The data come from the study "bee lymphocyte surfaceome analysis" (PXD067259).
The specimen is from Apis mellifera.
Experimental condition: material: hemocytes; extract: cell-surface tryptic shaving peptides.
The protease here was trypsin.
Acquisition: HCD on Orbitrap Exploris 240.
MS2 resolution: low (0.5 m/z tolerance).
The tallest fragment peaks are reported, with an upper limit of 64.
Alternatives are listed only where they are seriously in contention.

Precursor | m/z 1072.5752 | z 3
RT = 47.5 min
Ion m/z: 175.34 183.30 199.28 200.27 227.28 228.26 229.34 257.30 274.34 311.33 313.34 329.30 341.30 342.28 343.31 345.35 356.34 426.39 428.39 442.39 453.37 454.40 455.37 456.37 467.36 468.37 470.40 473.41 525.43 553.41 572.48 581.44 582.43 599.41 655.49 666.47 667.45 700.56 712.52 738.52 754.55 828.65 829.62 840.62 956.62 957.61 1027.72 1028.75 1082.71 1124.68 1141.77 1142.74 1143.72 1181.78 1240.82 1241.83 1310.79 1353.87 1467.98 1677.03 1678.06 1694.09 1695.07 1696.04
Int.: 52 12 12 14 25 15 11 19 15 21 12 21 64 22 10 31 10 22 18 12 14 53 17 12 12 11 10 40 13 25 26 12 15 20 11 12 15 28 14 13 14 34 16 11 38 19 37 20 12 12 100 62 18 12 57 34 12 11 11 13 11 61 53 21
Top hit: ISQVGGGIQQNVEVLPENLVNAQQQVQAVR - 99%
Modifications: none | Molecular formula: C137H231N43O46 | Theoretical neutral mass: 3214.7058 Da | Error: -0.6 ppm | Explained intensity: 68% | Cleavages seen: 22 of 29 | Protein match: Hexamerin 110 (Hex110, A0A7M6UMR7) | Taxon: Apis mellifera | Precursor neutral mass: 3214.704 Da | Specificity: one end was not made by the enzyme
Labelled peaks:
175.34  y1
274.34  y2
345.35  y3
473.41  y4
572.48  y5
700.56  y6
828.65  y7
956.62  y8
1027.72  y9
1141.77  y10
1240.82  y11
1353.87  y12
1467.98  y13
1694.09  y15
329.30  b3
428.39  b4
599.41  b7
712.52  b8
840.62  b9
1082.71  b11
1181.78  b12
1310.79  b13
257.30  y2-NH3
1677.03  y15-NH3
183.30  b2-H2O
311.33  b3-H2O
467.36  b5-H2O
525.43  b6-NH3
581.44  b7-H2O
582.43  b7-NH3
1124.68  y10-NH3 or y20++
829.62  y7 iso1
957.61  y8 iso1
1028.75  y9 iso1
1142.74  y10 iso1
1241.83  y11 iso1
1678.06  y15-NH3 iso1
1695.07  y15 iso1